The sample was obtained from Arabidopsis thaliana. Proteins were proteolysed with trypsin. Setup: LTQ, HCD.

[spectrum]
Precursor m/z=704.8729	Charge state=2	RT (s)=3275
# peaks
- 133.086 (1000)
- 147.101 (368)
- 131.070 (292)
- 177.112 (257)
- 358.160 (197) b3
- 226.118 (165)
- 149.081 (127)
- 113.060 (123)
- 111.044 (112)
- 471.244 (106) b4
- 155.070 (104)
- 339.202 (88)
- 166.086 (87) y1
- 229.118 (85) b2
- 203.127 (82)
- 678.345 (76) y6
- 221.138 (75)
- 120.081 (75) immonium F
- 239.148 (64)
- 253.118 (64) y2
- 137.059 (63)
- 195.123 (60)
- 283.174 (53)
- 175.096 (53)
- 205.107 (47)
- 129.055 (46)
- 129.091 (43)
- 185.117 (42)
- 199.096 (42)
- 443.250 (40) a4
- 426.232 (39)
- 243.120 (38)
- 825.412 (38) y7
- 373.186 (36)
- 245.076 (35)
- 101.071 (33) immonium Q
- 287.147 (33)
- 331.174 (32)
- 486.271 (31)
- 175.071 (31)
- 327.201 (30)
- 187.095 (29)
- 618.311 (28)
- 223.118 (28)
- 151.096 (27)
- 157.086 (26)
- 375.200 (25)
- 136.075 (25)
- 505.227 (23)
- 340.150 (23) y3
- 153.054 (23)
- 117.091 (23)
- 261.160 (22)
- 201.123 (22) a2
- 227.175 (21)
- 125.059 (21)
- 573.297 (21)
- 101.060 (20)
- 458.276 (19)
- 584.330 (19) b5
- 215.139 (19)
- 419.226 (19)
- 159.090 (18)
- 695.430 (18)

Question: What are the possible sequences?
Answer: {"LDEIIFPQISSF": "confident, 99%"}